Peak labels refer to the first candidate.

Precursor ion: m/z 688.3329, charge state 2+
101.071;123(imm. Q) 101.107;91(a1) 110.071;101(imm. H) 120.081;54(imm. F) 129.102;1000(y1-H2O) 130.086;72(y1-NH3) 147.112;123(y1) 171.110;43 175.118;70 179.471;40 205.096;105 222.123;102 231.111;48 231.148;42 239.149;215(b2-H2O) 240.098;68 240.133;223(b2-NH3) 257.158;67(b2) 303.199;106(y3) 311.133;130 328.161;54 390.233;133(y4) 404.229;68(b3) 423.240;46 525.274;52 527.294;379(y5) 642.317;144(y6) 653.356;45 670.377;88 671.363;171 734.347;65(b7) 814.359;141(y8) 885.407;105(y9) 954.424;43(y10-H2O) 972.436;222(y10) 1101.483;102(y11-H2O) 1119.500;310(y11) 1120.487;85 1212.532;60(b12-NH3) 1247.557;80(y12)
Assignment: KQFSAGDN(+0.98)HSGVK, 98%
PTMs: deamidation on N8
Precursor mass error: -1.1 ppm
Protein's organism: Homo sapiens
Observed mass: 1374.651 Da

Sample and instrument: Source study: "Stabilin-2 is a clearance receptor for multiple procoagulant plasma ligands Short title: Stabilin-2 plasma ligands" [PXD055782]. Source species: Homo sapiens. Sample conditions: material: cultured cells incubated with human plasma; treatment: human plasma and biotin (TurboID proximity labeling); extract: streptavidin pull-down of biotinylated proteins. Protease used: trypsin. Fragment spectra were generated by HCD and measured on Q Exactive.